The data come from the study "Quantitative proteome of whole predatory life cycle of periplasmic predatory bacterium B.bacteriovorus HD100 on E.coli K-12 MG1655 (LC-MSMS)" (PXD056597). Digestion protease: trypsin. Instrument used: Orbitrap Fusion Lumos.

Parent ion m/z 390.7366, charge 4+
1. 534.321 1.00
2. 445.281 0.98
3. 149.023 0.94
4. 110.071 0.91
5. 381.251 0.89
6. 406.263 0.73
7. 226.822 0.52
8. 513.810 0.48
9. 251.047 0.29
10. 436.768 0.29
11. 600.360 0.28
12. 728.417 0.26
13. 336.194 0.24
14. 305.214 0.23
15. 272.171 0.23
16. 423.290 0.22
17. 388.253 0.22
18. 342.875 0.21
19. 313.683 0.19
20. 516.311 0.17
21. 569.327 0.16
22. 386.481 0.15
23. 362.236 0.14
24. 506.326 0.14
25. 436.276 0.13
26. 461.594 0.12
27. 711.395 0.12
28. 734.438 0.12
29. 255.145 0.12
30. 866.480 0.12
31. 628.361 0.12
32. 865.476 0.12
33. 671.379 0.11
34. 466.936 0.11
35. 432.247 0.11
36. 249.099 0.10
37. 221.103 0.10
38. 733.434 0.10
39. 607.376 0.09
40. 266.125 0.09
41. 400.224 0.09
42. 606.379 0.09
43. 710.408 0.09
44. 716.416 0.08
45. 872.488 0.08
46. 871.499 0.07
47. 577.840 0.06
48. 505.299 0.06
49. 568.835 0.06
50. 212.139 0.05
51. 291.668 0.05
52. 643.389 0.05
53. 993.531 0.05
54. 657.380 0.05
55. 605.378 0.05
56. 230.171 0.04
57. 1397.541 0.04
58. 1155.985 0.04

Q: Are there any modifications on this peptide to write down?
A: Yes. What should be reported: a TMTpro tag on the N-terminus and a TMTpro tag on K6.

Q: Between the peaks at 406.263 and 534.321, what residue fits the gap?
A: A difference of 128.058 is observed; it matches glutamine (Q), residue mass 128.059.

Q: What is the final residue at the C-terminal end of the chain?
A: Arginine, R.

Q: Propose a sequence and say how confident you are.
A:
#1 [TMTpro]-TQHQGK[TMTpro]PR	confident, 99%

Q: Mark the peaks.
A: 534.321 b2, 445.281 y5 2+, 110.071 H immonium, 381.251 y4 2+, 406.263 b1, 513.810 y6 2+, 436.768 y5-NH3 2+, 336.194 b3 2+, 305.214 tag ion, 272.171 y2, 342.875 y6 3+, 516.311 b2-H2O, 569.327 y7-NH3 2+, 386.481 p-NH3 4+, 506.326 a2, 255.145 y2-NH3, 671.379 b3, 266.125 internal QH, 400.224 b4 2+, 577.840 y7 2+, 505.299 y6-NH3 2+, 643.389 a3

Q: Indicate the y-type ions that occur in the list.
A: y2, y4, y5, y6 and y7.